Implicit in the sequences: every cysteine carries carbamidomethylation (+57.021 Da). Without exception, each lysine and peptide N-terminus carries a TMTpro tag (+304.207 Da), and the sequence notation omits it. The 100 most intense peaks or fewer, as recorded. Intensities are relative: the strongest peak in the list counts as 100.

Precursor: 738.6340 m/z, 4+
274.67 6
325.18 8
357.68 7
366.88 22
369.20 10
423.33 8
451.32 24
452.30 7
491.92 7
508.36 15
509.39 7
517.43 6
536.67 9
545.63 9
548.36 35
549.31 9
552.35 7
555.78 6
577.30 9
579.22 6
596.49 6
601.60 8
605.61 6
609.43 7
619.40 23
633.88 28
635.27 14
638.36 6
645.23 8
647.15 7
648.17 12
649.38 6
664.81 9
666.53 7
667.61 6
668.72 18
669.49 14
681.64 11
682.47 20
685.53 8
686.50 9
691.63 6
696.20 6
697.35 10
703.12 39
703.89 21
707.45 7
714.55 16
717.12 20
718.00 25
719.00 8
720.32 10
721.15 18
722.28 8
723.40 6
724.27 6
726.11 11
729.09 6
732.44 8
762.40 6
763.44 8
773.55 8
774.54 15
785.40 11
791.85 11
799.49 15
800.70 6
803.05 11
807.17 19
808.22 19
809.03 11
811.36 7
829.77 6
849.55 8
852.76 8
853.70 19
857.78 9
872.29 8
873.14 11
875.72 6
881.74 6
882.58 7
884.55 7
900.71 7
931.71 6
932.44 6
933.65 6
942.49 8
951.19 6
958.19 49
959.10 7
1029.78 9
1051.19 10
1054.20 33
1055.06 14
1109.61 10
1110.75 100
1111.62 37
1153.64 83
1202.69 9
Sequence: FFGEFTGFVDMCVQHIPSPK
Match probability: 0.99
Alternative assignments: nothing close
PTMs: only the fixed ones
Formula: C125[13C]14H205N27[15N]4O35S2
Matched intensity: 23%
Source protein: 116 kDa U5 small nuclear ribonucleoprotein component (EFTUD2, Q15029)
Protein positions: 423-442
Peak annotations:
451.32  y1
548.36  y2
635.27  y3
732.44  y4
366.88  y4²⁺
931.71  y13²⁺
785.40  b4
932.44  b5
791.85  b11²⁺
872.29  b12²⁺
1054.20  b15²⁺
1202.69  b18²⁺
638.36  b3-H2O
1110.75  y7 or b16²⁺
549.31  y2 isotope

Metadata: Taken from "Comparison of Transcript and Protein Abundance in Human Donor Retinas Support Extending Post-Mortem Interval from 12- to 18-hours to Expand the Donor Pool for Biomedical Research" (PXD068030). The sample analysed here came from Homo sapiens. Recorded for this sample: material: retina (macular punch inferior to fovea); mixed in multiplex: post-mortem interval 12 h and 18 h, 7 donors; fraction: high pH fraction 34% acetonitrile. Enzyme: trypsin. Fragmentation: CID; instrument: Orbitrap Eclipse. The fragment scans are low resolution (about ±0.5 m/z).